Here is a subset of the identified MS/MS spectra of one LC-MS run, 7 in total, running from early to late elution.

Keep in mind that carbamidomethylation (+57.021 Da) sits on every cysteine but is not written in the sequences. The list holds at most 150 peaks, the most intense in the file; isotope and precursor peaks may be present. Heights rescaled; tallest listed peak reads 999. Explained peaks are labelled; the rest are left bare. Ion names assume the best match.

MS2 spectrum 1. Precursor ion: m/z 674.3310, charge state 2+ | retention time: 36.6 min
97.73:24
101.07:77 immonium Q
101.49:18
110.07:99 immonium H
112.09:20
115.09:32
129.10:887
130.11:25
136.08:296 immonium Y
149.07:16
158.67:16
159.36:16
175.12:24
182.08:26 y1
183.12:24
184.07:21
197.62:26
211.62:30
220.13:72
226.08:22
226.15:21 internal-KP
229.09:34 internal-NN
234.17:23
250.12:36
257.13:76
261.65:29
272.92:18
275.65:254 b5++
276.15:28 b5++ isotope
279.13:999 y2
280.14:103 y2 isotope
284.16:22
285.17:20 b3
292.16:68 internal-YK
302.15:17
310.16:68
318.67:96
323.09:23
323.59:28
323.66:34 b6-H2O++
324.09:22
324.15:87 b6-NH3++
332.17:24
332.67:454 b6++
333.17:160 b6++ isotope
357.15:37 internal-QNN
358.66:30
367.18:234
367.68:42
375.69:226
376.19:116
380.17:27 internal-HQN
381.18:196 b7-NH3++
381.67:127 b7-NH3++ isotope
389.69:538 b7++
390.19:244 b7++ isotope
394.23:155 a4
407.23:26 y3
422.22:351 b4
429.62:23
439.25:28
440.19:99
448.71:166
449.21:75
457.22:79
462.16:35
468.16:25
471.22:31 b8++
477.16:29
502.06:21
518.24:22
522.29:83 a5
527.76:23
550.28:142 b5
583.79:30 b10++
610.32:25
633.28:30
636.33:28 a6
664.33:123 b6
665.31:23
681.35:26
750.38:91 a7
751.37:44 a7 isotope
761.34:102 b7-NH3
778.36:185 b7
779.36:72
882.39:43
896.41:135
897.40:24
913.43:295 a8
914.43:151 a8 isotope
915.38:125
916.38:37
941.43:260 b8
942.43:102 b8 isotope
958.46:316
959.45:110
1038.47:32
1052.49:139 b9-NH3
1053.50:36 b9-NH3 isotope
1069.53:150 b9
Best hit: R[Methyl]GGHQNNYKPY
Conf.: 0.85
Other contenders: none
PTMs: methylation on R1 | Elemental formula: C59H86N20O17 | Bond coverage: 8 of 10 | Residues the ladder does not order: R1-G3

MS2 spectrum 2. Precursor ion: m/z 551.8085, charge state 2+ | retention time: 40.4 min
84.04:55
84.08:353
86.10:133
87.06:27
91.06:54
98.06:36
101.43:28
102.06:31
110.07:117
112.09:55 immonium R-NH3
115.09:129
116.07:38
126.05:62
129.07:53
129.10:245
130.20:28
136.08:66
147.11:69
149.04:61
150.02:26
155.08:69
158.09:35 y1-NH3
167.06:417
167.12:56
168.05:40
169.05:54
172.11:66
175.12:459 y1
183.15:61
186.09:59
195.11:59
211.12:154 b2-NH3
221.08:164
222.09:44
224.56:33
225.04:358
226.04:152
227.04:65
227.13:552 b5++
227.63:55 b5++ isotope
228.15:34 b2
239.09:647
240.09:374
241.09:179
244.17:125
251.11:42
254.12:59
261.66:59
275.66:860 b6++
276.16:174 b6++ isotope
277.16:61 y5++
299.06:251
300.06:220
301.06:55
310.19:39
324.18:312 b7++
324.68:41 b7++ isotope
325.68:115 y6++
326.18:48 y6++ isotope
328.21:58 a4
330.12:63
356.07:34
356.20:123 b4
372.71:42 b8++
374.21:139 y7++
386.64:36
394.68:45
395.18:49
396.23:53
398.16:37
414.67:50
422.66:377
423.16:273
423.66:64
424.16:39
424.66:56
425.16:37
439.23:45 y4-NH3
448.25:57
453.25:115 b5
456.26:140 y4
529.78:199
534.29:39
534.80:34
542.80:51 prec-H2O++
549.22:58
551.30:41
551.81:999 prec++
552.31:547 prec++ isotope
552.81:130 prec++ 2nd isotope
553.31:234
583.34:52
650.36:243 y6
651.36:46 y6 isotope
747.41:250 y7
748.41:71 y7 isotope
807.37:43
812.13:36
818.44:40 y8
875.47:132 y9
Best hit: GR[Methyl]GAPPPPPSR
Conf.: 0.90
Other contenders: none
PTMs: methylation on R2 | Elemental formula: C48H79N17O13 | Bond coverage: 8 of 10 | Residues the ladder does not order: G1-R2, P9-S10

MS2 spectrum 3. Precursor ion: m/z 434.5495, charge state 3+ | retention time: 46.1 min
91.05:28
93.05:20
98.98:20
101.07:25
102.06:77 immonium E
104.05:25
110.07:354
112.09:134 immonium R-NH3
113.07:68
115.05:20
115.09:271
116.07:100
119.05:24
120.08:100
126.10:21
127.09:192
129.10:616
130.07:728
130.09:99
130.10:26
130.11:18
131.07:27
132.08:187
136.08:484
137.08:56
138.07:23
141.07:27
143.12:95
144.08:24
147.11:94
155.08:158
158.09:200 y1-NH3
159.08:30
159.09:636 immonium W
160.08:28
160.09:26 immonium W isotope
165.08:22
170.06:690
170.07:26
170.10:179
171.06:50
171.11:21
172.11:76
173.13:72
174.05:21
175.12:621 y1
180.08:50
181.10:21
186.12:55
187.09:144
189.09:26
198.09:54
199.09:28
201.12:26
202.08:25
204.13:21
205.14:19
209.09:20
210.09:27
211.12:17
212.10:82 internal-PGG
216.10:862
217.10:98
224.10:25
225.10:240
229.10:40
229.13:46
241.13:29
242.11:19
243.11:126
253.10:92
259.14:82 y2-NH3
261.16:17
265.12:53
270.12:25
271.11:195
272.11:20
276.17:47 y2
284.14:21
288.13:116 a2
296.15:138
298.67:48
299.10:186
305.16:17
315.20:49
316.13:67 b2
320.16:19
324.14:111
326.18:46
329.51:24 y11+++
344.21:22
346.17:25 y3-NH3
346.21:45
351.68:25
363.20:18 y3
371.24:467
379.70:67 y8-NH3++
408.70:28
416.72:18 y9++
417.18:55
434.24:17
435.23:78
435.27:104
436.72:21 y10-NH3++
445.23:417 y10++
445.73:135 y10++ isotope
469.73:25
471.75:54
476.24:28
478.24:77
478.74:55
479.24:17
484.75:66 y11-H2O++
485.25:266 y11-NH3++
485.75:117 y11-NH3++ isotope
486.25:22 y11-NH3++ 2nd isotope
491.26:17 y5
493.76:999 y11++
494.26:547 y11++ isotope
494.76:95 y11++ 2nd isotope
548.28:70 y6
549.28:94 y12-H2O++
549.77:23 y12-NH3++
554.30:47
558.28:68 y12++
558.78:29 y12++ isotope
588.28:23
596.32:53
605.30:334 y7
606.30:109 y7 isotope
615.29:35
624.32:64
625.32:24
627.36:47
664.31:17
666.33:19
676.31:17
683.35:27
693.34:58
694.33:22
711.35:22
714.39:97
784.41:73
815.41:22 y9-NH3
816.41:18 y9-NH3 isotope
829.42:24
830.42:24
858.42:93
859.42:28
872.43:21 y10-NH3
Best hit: WEPGGR[Methyl]GGGASTR
Conf.: 0.85
Other contenders: none
PTMs: methylation on R6 | Elemental formula: C54H84N20O18 | Bond coverage: 10 of 12 | Residues the ladder does not order: G5-R6, G9-A10

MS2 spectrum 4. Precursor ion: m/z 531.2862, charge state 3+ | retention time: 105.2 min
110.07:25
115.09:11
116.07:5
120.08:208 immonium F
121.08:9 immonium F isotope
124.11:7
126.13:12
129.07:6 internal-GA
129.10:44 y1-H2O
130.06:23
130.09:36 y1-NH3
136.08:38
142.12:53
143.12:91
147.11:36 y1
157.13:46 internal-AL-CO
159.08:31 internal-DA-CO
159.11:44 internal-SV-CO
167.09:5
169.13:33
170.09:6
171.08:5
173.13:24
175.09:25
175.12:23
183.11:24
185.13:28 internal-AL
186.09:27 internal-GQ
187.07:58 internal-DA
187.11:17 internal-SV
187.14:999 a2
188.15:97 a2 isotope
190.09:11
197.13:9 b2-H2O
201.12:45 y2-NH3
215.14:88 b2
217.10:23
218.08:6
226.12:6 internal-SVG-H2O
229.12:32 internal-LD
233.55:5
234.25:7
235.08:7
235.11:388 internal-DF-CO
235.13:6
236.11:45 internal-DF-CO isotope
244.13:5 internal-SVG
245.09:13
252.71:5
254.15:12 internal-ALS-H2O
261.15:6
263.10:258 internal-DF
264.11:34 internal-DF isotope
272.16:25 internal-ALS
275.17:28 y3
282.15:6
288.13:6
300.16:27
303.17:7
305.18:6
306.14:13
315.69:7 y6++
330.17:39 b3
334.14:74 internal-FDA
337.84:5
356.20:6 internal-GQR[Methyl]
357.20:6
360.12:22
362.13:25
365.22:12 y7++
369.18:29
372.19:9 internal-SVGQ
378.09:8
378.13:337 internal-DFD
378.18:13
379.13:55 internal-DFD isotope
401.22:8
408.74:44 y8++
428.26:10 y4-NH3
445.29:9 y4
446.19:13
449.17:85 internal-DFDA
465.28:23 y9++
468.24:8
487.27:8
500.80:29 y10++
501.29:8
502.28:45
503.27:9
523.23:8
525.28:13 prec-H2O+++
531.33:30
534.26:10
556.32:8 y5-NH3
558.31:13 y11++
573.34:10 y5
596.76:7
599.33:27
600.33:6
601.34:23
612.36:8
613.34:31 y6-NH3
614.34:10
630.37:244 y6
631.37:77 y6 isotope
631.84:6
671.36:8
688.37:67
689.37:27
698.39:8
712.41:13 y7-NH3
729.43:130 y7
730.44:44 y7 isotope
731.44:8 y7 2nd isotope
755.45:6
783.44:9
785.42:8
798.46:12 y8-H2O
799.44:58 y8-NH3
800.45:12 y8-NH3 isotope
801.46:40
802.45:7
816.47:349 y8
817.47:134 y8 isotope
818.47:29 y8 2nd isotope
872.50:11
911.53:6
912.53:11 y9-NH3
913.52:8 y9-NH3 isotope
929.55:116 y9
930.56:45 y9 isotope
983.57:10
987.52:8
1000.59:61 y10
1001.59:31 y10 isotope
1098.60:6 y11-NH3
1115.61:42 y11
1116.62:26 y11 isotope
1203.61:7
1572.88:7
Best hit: TLDFDALSVGQR[Methyl]GAK
Conf.: 0.85
Other contenders: none
PTMs: methylation on R12 | Elemental formula: C69H114N20O23 | Bond coverage: 12 of 14 | Residues the ladder does not order: T1-L2, G13-A14

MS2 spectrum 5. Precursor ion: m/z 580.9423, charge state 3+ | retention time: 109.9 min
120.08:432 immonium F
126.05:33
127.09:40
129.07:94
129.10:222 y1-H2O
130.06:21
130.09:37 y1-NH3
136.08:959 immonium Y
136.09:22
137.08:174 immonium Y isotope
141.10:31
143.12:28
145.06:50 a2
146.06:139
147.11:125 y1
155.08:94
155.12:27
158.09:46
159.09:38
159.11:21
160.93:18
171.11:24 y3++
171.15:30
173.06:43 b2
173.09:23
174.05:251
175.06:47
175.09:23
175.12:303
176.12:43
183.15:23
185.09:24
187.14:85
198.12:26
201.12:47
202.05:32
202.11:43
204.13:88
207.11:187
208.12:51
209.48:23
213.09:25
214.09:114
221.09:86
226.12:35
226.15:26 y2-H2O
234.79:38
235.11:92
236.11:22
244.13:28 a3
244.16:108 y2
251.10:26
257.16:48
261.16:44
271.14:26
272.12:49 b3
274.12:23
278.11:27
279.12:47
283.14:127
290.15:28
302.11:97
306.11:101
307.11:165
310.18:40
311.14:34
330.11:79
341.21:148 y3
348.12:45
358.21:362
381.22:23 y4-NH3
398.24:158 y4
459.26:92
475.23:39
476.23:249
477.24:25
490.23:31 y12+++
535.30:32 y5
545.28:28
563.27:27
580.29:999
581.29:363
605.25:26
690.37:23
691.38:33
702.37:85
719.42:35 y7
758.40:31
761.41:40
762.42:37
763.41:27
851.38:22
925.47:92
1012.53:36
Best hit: DGVYFM[Oxidation]YEALHGPPK via the M+1 peak
Conf.: 0.90
Other contenders: none
PTMs: oxidation on M6 | Elemental formula: C81H114N18O23S | Bond coverage: 8 of 14 | Residues the ladder does not order: D1-G2, Y4-E8, A9-L10

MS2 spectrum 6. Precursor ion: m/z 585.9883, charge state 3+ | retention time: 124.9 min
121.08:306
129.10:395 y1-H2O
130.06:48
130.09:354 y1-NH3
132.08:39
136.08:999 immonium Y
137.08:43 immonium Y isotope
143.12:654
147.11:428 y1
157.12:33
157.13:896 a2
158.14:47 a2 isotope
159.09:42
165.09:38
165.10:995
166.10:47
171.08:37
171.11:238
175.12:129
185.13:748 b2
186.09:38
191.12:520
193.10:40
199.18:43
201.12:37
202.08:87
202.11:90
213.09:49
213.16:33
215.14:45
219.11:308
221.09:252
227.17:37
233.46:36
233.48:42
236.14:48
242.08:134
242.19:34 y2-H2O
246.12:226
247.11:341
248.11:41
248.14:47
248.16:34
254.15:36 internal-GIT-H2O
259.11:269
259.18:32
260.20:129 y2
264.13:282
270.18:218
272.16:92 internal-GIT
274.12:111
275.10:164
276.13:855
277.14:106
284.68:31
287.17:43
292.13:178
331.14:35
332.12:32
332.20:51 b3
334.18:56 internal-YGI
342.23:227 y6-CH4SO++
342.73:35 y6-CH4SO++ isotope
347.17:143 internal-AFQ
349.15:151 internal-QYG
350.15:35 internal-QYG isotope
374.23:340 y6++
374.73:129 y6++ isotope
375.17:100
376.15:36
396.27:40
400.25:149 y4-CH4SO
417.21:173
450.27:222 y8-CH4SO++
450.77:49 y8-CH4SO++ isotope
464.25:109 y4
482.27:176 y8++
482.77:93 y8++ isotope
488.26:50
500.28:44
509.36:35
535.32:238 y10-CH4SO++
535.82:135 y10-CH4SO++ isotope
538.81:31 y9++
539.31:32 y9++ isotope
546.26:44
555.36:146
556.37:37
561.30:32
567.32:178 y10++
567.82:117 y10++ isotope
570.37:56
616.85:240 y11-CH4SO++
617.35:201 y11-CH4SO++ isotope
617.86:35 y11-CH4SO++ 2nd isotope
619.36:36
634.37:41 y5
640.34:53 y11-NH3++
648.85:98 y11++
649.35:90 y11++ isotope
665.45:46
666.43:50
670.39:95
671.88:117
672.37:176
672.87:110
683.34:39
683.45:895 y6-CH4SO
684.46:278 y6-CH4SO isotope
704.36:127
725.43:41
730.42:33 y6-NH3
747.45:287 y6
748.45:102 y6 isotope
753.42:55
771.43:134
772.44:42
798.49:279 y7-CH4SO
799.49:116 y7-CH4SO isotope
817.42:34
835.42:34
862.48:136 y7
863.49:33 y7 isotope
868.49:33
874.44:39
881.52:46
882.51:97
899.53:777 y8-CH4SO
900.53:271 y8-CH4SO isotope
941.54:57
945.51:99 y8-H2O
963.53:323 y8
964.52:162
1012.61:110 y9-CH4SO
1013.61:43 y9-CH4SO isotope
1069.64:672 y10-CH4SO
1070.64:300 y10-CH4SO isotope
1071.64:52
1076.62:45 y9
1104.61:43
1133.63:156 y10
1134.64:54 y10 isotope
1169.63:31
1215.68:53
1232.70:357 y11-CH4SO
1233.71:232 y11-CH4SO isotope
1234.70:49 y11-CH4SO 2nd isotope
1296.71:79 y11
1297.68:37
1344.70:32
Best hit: IAFQYGITDLR[Methyl]GM[Oxidation]LK
Conf.: 0.90
Other contenders: none
PTMs: methylation on R11 and oxidation on M13 | Elemental formula: C80H130N20O22S | Bond coverage: 12 of 14 | Residues the ladder does not order: I1-A2, G12-M13

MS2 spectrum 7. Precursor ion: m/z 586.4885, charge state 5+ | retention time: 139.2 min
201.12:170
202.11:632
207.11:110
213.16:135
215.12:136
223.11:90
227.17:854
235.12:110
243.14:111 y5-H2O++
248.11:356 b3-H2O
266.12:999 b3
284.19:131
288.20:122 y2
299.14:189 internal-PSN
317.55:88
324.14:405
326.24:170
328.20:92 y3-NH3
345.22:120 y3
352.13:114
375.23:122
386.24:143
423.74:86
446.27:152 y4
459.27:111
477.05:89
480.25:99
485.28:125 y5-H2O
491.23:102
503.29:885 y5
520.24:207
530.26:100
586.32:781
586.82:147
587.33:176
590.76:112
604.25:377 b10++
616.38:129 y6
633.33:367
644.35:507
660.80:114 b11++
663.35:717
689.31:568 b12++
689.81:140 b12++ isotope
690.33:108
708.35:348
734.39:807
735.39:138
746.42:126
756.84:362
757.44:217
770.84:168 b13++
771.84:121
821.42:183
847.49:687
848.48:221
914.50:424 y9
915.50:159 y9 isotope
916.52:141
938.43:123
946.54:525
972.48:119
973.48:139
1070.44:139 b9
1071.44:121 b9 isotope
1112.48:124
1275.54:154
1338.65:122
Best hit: AGHPFMWNEHLGYVLTCPSNLGTGLR via the M+1 peak
Conf.: 0.90
Other contenders: none
PTMs: only the fixed ones | Elemental formula: C131H195N37O36S2 | Bond coverage: 12 of 25 | Residues the ladder does not order: A1-H3, P4-E9, V14-C17, P18-N20, L25-R26

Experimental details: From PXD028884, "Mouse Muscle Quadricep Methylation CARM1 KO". Sample from Mus musculus. Urea lysis with sonication, reduction/alkylation, trypsin digestion, C18 desalting; high pH SCX fractions (3 elutions) or PTMScan MMA/ADMA/SDMA immunoaffinity enrichment; nanoLC C18 reversed-phase, positive-mode DDA top-10 on Orbitrap. Recorded for this sample: material: quadriceps muscle; genotype: CARM1 muscle knockout; extract: monomethyl arginine immunoaffinity enrichment. Protein digestion was performed with trypsin. The instrument in this experiment was Q Exactive HF; ions were fragmented by HCD.